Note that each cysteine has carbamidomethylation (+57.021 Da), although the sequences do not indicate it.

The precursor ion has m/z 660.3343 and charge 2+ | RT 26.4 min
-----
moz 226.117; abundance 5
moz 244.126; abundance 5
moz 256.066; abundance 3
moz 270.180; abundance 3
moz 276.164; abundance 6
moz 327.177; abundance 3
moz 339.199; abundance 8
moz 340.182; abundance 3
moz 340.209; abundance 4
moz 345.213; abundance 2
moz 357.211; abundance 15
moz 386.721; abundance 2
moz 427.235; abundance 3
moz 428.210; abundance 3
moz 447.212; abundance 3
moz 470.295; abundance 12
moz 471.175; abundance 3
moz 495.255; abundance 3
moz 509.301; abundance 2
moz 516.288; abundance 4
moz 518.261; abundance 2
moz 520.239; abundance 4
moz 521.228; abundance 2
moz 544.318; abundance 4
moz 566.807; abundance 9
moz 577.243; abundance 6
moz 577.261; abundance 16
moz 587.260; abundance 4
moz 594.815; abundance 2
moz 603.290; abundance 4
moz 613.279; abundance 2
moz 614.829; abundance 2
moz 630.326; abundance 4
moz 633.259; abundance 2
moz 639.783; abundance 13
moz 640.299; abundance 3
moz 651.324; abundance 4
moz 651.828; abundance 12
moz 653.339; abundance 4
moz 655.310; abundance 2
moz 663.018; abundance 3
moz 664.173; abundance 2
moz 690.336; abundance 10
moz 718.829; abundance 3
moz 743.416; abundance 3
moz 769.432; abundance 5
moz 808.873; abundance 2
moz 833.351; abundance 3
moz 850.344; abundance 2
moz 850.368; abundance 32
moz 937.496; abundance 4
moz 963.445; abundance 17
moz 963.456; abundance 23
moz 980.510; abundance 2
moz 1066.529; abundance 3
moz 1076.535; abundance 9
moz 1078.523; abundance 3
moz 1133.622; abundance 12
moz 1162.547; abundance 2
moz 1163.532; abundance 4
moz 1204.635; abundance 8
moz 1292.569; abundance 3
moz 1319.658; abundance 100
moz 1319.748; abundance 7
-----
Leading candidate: DKIICIGDETR (0.99)
Modified residues: only the fixed ones; Theoretical neutral mass: 1318.6551 Da; Backbone bonds with an ion: 8 of 10; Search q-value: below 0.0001; Species: Caulobacter vibrioides; Order taken from the database: D8-E9, T10-R11
Annotated peaks: 226.117 [b2-H2O], 244.126 [b2], 276.164 [y2], 339.199 [b3-H2O], 340.182 [b3-NH3], 357.211 [b3], 470.295 [b4], 520.239 [y4], 577.261 [y5], 630.326 [b5], 651.324 [prec-H2O 2+], 651.828 [prec-NH3 2+], 690.336 [y6], 743.416 [b6], 833.351 [y7-NH3], 850.368 [y7], 963.456 [y8], 1076.535 [y9], 1204.635 [y10], 1319.658 [prec]

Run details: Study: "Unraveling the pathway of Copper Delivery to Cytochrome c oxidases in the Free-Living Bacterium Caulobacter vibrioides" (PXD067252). The sample was prepared from Caulobacter vibrioides NA1000. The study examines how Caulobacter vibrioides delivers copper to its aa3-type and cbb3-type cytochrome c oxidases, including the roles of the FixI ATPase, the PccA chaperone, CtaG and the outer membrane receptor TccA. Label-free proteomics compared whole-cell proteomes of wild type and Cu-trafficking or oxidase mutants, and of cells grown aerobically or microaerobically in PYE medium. Sample conditions: strain: NA1000; material: whole cells. The protease used was trypsin. Analysis was carried out on timsTOF Pro.